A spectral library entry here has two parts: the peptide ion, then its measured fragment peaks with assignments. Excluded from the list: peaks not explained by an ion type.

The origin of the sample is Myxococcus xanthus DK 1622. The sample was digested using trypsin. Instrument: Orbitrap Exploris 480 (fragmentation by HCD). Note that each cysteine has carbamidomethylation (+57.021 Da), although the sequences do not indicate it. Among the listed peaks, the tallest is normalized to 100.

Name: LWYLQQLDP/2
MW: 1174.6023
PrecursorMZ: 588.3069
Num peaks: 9
272.177 29 a2
300.171 100 b2
370.208 27 LQQ internal
405.214 25 YLQ internal
463.234 72 b3
485.235 20 QQLD internal
576.319 36 b4
704.381 27 b5
832.438 43 b6
Reliability: firm

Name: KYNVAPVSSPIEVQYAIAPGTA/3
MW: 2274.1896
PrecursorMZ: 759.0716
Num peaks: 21
256.129 23 PGT internal
327.166 53 y4-18
340.188 10 PIE internal
345.177 100 y4
348.192 7 YAI internal
363.169 7 QYA internal
398.203 9 y5-18
416.215 18 y5
505.278 13 b4
576.316 30 b5
643.346 10 b12^2+
756.915 8 b14^2+
757.416 9 b14^2+ isotope
772.437 11 b7
838.442 11 b15^2+
873.962 7 b16^2+
874.457 10 b16^2+ isotope
928.490 10 b9-18
946.498 17 b9
1156.643 9 b11
1285.681 12 b12
Reliability: firm